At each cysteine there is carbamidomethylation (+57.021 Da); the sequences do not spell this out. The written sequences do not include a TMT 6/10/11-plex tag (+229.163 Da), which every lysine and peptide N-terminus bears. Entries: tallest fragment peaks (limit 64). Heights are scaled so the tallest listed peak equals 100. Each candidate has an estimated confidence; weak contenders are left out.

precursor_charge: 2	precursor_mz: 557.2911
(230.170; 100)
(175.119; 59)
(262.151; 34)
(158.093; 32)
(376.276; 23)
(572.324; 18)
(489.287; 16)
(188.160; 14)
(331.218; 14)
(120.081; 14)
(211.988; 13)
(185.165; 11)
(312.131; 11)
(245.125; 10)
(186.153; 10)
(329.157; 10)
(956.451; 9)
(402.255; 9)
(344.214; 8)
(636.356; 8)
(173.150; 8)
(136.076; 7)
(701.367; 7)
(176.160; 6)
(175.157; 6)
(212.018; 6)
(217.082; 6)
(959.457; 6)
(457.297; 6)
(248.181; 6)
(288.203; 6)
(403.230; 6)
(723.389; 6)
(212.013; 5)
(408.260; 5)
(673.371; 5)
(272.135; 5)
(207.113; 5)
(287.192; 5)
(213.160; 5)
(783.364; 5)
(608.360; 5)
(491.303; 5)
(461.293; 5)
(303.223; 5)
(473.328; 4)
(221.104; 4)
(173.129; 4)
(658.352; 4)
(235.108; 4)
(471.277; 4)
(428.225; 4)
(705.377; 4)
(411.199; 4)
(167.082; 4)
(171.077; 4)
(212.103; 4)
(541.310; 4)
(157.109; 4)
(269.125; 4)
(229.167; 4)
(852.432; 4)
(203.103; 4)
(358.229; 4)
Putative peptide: TASFSESR
Reliability: high
Also possible: none
Modifications: only the fixed ones | Elemental formula: C44[13C]4H77N12[15N]O17 | Monoisotopic mass: 1112.5665 Da | Precursor error: +1.0 ppm | Explained intensity: 53% | Backbone bonds with an ion: 7 of 7 | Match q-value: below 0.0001
Interpreted peaks:
(230.170; 100) [intact tag]
(175.119; 59) [y1]
(262.151; 34) [y2]
(158.093; 32) [y1-NH3]
(376.276; 23) [?]
(572.324; 18) [?]
(489.287; 16) [b3]
(188.160; 14) [?]
(331.218; 14) [b1]
(120.081; 14) [immonium F]
(211.988; 13) [?]
(185.165; 11) [?]
(312.131; 11) [?]
(245.125; 10) [y2-NH3]
(186.153; 10) [?]
(329.157; 10) [?]
(956.451; 9) [?]
(402.255; 9) [b2]
(344.214; 8) [?]
(636.356; 8) [b4]
(173.150; 8) [?]
(136.076; 7) [?]
(701.367; 7) [?]
(176.160; 6) [?]
(175.157; 6) [?]
(212.018; 6) [?]
(217.082; 6) [?]
(959.457; 6) [?]
(457.297; 6) [?]
(248.181; 6) [?]
(288.203; 6) [?]
(403.230; 6) [?]
(723.389; 6) [b5]
(212.013; 5) [?]
(408.260; 5) [?]
(673.371; 5) [?]
(272.135; 5) [?]
(207.113; 5) [?]
(287.192; 5) [?]
(213.160; 5) [?]
(783.364; 5) [y7]
(608.360; 5) [a4]
(491.303; 5) [?]
(461.293; 5) [a3]
(303.223; 5) [a1]
(473.328; 4) [?]
(221.104; 4) [?]
(173.129; 4) [?]
(658.352; 4) [?]
(235.108; 4) [?]
(471.277; 4) [b3-H2O]
(428.225; 4) [?]
(705.377; 4) [b5-H2O]
(411.199; 4) [?]
(167.082; 4) [?]
(171.077; 4) [?]
(212.103; 4) [?]
(541.310; 4) [?]
(157.109; 4) [y1-H2O]
(269.125; 4) [?]
(229.167; 4) [?]
(852.432; 4) [b6]
(203.103; 4) [?]
(358.229; 4) [?]

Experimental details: Organism: Mus musculus. Recorded for this sample: material: liver. Cleaved with trypsin. The instrument was Q Exactive HF.